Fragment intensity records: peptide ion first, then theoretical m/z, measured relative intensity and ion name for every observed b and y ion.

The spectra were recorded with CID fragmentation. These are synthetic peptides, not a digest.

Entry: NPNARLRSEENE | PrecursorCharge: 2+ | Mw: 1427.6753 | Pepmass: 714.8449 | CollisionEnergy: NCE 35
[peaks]
212.103 23 = b2 / 262.103 34 = y2 / 326.146 23 = b3 / 391.146 11 = y3 / 397.183 34 = b4 / 411.738 149 = b7^2+ / 438.707 23 = y7^2+ / 455.254 69 = b8^2+ /
516.757 11 = y8^2+ / 520.189 540 = y4 / 552.276 80 = y9^2+ / 553.284 115 = b5 / 584.297 552 = b10^2+ / 607.221 69 = y5 / 609.297 195 = y10^2+ / 641.318 1000 = b11^2+ /
657.823 207 = y11^2+ / 666.368 138 = b6 / 763.322 103 = y6 / 822.469 57 = b7 / 876.406 172 = y7 / 1167.587 23 = b10

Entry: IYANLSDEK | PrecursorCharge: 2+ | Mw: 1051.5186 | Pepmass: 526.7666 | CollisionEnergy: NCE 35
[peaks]
276.155 70 = y2 / 277.155 310 = b2 / 348.192 70 = b3 / 391.182 50 = y3 / 462.235 80 = b4 / 470.225 50 = y8^2+ / 478.214 160 = y4 / 575.319 60 = b5 /
591.298 50 = y5 / 662.351 10 = b6 / 705.341 150 = y6 / 776.378 1000 = y7 / 777.378 370 = b7 / 939.442 110 = y8

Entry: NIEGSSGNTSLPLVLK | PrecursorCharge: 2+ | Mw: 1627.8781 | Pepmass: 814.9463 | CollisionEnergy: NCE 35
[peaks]
260.197 80 = y2 / 357.177 60 = b3 / 359.265 60 = y3 / 414.198 30 = b4 / 472.349 10 = y4 / 501.230 40 = b5 / 569.402 1000 = y5 / 588.262 30 = b6 /
636.862 20 = y13^2+ / 645.284 20 = b7 / 682.486 170 = y6 / 701.383 490 = y14^2+ / 757.925 40 = y15^2+ / 759.327 60 = b8 / 769.518 200 = y7 / 860.374 70 = b9 /
870.566 130 = y8 / 947.406 50 = b10 / 984.609 110 = y9 / 1041.630 300 = y10 / 1060.491 330 = b11 / 1128.662 260 = y11 / 1215.694 100 = y12 / 1270.627 70 = b13 /
1272.716 330 = y13 / 1369.696 200 = b14 / 1401.758 170 = y14 / 1482.780 90 = b15

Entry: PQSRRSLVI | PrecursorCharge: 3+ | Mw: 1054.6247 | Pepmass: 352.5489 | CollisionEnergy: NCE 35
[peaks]
132.102 100 = y1 / 226.119 10 = b2 / 231.170 10 = y2 / 356.696 10 = b6^2+ / 413.238 160 = b7^2+ / 415.764 140 = y7^2+ / 462.772 1000 = b8^2+ / 479.793 220 = y8^2+

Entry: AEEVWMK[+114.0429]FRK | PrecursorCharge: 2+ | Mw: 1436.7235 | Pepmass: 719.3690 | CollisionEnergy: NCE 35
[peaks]
201.087 10 = b2 / 303.214 70 = y2 / 330.130 280 = b3 / 412.234 30 = y5^2+ / 429.198 140 = b4 / 450.282 230 = y3 / 505.274 330 = y6^2+ / 554.808 480 = y7^2+ /
615.277 150 = b5 / 619.329 660 = y8^2+ / 646.316 130 = b9^2+ / 683.850 90 = y9^2+ / 692.420 530 = y4 / 746.318 70 = b6 / 823.461 750 = y5 / 988.456 80 = b7 /
1009.540 1000 = y6 / 1108.608 120 = y7 / 1135.524 30 = b8 / 1237.651 60 = y8 / 1291.625 70 = b9

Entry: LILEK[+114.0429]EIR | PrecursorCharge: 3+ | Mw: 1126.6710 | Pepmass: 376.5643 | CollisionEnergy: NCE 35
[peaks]
175.119 10 = y1 / 227.175 130 = b2 / 288.203 30 = y2 / 330.195 40 = y4^2+ / 340.259 20 = b3 / 356.224 20 = b5^2+ / 394.717 60 = y5^2+ / 417.246 30 = y3 /
451.259 1000 = y6^2+ / 469.302 10 = b4 / 507.801 120 = y7^2+ / 659.383 20 = y4

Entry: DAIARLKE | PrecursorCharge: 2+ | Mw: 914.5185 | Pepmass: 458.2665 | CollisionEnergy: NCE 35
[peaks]
148.060 110 = y1 / 187.071 250 = b2 / 276.155 60 = y2 / 300.155 190 = b3 / 308.692 20 = y5^2+ / 365.235 860 = y6^2+ / 371.193 40 = b4 / 384.740 80 = b7^2+ /
389.239 60 = y3 / 400.753 860 = y7^2+ / 527.294 130 = b5 / 545.341 170 = y4 / 616.378 1000 = y5 / 640.378 200 = b6 / 729.462 300 = y6 / 768.473 280 = b7